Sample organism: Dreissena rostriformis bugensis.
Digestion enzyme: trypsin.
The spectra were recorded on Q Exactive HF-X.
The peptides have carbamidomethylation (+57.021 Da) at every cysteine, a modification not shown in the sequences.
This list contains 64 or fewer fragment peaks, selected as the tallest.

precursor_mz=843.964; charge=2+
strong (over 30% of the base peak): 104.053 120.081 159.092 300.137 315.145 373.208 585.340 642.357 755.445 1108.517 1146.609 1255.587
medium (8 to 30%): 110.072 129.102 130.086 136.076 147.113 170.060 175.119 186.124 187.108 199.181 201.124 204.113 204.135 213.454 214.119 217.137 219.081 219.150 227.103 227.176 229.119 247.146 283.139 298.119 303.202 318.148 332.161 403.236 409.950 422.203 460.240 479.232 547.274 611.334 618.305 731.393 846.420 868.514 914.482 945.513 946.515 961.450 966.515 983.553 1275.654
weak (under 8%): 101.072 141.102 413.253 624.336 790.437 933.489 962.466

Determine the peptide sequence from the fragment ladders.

For precursor m/z 843.964 and charge 2+: neutral mass 1685.913 Da.

y series, C-terminal end first, starting from the mass of water plus a proton (19.018):
y1 147.113: +128.095 = K
y2 204.135: +57.022 = G
y3 303.202: +99.067 = V
y? 585.340: +282.138 = residues not identified by this step
y? 642.357: +57.017 = G
y? 755.445: +113.088 = L/I
y? 868.514: +113.069 = L/I
y? 983.553: +115.039 = D
y? 1146.609: +163.056 = Y
From: last y ion; to: whole peptide (MH+); difference: 540.31 = residues not identified by this step

Reading from the N-terminal end, the b series starts at a proton (1.007):
b2 227.176: +226.169 = possibly L/I + L/I
b3 413.253: +186.077 = W

From b 413.253, y 1146.609 and the neutral mass: 128.07 = Q

Result: <226.169>WQYDLLG<282.138>VGK, incomplete where a mass is shown. Any L could be I.

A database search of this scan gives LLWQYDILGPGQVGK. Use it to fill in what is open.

226.169: LL, 226.168 by calculation
282.138: PGQ, 282.133 by calculation
The peptide's calculated mass is 1685.914 Da.

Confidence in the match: 99%
Fragment ions:
| m/z | ion |
|---|---|
| 101.072 | Imm-Q |
| 129.102 | y1-H2O |
| 130.086 | y1-NH3 |
| 136.076 | Imm-Y |
| 147.113 | y1 |
| 159.092 | Imm-W |
| 186.124 | y2-H2O |
| 187.108 | y2-NH3 |
| 199.181 | a2 |
| 204.135 | y2 |
| 227.176 | b2 |
| 283.139 | int(PGQ) |
| 303.202 | y3 |
| 413.253 | b3 |
| 585.340 | y6 |
| 642.357 | y7 |
| 755.445 | y8 |
| 868.514 | y9 |
| 914.482 | b7-H2O |
| 966.515 | y10-NH3 |
| 983.553 | y10 |
| 1146.609 | y11 |